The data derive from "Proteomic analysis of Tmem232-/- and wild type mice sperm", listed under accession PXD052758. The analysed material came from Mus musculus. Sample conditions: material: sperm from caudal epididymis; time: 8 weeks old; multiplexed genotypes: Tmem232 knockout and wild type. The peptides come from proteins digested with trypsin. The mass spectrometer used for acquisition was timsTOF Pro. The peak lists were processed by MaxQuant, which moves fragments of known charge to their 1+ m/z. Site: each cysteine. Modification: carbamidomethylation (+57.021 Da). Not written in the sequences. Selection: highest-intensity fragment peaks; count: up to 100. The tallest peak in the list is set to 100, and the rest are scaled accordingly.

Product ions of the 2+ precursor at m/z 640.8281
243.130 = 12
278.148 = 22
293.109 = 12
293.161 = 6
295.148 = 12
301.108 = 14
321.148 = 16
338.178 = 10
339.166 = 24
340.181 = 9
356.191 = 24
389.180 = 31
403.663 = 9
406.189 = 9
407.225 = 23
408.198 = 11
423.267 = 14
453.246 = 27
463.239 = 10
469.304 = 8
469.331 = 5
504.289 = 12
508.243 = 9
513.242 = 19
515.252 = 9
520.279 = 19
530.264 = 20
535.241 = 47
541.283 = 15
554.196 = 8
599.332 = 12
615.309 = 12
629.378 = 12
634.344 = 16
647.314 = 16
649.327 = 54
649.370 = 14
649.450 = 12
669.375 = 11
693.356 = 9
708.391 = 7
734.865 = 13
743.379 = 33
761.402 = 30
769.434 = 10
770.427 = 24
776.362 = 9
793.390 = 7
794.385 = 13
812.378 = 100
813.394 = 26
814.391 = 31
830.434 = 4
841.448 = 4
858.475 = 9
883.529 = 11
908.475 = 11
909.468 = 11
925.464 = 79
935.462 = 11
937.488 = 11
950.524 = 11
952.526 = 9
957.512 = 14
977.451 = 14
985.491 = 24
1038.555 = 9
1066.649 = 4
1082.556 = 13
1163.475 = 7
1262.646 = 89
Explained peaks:
mz,ion
520.279,y4
649.327,y5
812.378,y6
925.464,y7
463.239,y7++
1038.555,y8
356.191,b3
389.180,y3-H2O
794.385,y6-H2O
338.178,b3-H2O
339.166,b3-NH3
615.309,b5-NH3
743.379,b6-H2O
985.491,b8-H2O
535.241,int(YEIE)
First choice: QNLLYEIEMK (confident)
Molecular formula: C57H93N13O18S; Precursor mass error: -5.1 ppm; Matched intensity: 38%; Bonds covered: 5 of 9; Precursor neutral mass: 1279.642 Da; Order taken from the database: Q1-N2, I7-K10